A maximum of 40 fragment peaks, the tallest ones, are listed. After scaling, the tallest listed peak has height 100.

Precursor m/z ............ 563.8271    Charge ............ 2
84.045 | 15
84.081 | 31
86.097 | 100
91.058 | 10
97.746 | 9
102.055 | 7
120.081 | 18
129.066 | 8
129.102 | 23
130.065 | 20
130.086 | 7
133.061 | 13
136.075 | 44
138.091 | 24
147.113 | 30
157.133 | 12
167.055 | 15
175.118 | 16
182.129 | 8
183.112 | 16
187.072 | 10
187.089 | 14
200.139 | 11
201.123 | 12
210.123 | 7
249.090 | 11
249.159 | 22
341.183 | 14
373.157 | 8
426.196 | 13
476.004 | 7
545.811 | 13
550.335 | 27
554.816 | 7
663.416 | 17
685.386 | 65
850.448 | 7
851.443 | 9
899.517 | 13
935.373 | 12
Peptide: QVTIPQAEIK
Match confidence: 90%
Modifications: none
Error: +0.2 ppm
Cleavages seen: 3 of 9
Protein match: Pectate lyase (BKM63_19780, A0A1J7CFQ0)
Residues: 1011-1020
Protein's organism: Flavobacterium johnsoniae
Precursor neutral mass: 1125.640 Da
Residues the ladder does not order: Q1-V2, T3-I4, P5-I9
Peak identities:
  84.05 immonium E-H2O
  84.08 immonium K-NH3
  86.10 immonium L/I
  102.06 immonium E
  129.10 y1-H2O
  130.09 y1-NH3
  147.11 y1
  200.14 a2
  210.12 b2-H2O
  426.20 internal-PQAE
  554.82 precursor-H2O²⁺
  685.39 y6
  899.52 y8

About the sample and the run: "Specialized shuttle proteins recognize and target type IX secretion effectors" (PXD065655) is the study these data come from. This sample is of Flavobacterium johnsoniae origin. The sample: strain: CJ1827 (streptomycin-resistant derivative of ATCC 17061); material: cell lysate; medium: Casitone Yeast Extract (CYE); extract: anti-GFP co-immunoprecipitation after DSSO cross-linking. Peptides were produced with trypsin as the protease. MS/MS acquired on Q Exactive Plus. The software merged each recognised isotope cluster into one peak at charge 1.